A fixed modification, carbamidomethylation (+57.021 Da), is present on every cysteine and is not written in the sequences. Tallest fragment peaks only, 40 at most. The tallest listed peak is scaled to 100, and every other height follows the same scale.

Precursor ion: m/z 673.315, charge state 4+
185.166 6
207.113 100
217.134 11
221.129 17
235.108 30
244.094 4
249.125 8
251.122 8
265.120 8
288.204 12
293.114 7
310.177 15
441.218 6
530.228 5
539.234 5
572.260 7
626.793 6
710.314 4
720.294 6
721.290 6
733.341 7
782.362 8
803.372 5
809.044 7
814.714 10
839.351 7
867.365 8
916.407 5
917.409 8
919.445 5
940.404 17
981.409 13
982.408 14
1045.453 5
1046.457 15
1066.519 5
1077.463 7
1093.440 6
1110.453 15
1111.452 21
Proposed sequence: FTPFAQRPDYYNLHTEENYER
Certainty: fairly confident, 90%
Next best: none found
PTMs: none; Theoretical neutral mass: 2689.2197 Da; Observed mass: 2689.231 Da
Fragment annotation:
y7+	940.404
a2+	221.129
y19+++	814.714
y18+++	782.362
b2+	249.125
y17+++	733.341
y8+	1077.463
y6+	839.351
y8-H2O++	530.228
y8++	539.234
y5+	710.314

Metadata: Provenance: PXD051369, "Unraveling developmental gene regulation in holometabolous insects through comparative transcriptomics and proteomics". In terms of species, the sample is from Bombyx mori. Sample conditions: material: whole animal; time: pupa, day 3 post-pupation; stage: pupa. Protease: trypsin. Spectra were acquired by HCD fragmentation; the instrument was Orbitrap Exploris 480.